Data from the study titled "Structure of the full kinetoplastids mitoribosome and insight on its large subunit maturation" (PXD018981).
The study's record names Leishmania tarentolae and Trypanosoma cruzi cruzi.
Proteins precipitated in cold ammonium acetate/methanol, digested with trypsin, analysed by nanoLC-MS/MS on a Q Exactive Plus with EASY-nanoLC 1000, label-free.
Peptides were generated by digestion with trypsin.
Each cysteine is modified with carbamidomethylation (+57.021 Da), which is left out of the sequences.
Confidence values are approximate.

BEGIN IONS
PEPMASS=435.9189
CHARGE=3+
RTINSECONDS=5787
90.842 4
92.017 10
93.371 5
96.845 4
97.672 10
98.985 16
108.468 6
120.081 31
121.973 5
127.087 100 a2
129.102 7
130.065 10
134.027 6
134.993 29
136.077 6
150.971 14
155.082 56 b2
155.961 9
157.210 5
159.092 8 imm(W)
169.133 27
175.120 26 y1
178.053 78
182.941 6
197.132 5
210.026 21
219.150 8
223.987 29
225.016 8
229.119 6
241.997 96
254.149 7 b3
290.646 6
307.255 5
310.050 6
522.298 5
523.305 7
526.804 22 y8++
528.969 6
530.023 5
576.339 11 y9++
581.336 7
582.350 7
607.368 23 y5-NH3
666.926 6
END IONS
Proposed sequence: GPVEWLPRPVR
Confidence in the match: 0.90
Elemental formula: C61H96N18O14
Theoretical neutral mass: 1304.7353 Da
Mass error: -0.4 ppm